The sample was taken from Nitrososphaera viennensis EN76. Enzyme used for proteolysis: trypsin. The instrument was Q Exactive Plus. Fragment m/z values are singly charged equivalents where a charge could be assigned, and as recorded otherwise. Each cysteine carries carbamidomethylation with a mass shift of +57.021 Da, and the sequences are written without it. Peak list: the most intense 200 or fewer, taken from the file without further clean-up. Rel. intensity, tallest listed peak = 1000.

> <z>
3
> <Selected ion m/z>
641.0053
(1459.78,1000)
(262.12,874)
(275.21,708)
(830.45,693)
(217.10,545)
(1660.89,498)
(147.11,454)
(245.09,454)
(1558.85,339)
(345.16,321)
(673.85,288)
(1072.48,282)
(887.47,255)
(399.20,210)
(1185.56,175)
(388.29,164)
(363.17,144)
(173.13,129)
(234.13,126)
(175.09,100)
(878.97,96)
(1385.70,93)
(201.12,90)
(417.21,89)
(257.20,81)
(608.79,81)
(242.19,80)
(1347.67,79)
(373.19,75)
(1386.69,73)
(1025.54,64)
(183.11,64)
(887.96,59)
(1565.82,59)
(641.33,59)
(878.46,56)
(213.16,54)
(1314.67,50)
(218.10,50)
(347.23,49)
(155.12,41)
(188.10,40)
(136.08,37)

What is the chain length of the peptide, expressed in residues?
The peptide is 16 residues long.

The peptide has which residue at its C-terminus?
K, lysine.

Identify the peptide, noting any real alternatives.
FNTVLTDRDDLNEIKK (confidence 0.99)

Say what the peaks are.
[(147.11, "y1"), (275.21, "y2"), (388.29, "y3"), (673.85, "y11++"), (1459.78, "y12"), (1558.85, "y13"), (830.45, "y14++"), (887.47, "y15++"), (262.12, "b2"), (363.17, "b3"), (887.96, "b15++"), (257.20, "y2-H2O"), (878.46, "y15-H2O++"), (245.09, "b2-NH3"), (345.16, "b3-H2O"), (234.13, "a2"), (173.13, "internal-TV-CO"), (183.11, "internal-TV-H2O"), (201.12, "internal-TV"), (213.16, "internal-VL"), (242.19, "internal-IK"), (373.19, "internal-TDR")]

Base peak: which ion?
Ion y12 is the peak at m/z 1459.78: the last 12 residues (LTDRDDLNEIKK), charge 1+.

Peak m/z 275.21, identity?
At m/z 275.21 the ion is y2, which denotes the last 2 residues (KK), charge 1+.

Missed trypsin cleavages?
Yes; the enzyme missed 2, after R8 and K15.